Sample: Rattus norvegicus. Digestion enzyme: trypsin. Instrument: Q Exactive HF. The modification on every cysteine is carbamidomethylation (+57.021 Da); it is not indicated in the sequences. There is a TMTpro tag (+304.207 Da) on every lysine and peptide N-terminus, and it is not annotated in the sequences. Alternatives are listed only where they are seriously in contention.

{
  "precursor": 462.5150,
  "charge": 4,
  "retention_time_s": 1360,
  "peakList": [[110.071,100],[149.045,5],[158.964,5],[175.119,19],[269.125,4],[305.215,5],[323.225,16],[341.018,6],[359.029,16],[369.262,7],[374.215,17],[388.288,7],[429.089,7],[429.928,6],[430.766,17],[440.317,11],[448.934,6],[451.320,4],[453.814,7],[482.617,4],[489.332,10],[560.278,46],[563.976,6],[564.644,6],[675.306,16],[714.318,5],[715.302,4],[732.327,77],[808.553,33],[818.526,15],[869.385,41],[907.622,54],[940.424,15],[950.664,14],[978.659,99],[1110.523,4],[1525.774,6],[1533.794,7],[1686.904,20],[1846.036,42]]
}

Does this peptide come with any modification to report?
No modification to report.

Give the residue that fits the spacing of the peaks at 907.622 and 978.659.
Peak-to-peak difference 71.037; matches alanine (A), residue mass 71.037.

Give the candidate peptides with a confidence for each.
KAVAHGDGEAQR
Assignment confidence: 99%
Could also be: nothing close

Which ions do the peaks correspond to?
mz,ion
175.119,y1
374.215,y3
560.278,y5
675.306,y6
732.327,y7
869.385,y8
940.424,y9
1110.523,y11
369.262,b1^2+
808.553,b2
907.622,b3
978.659,b4
429.928,b7^3+
448.934,b8^3+
714.318,y7-H2O
715.302,y7-NH3
950.664,a4
110.071,immonium H
305.215,intact tag

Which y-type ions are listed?
y1, y3, y5, y6, y7, y8, y9 and y11.

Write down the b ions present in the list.
b1, b2, b3, b4, b7 and b8.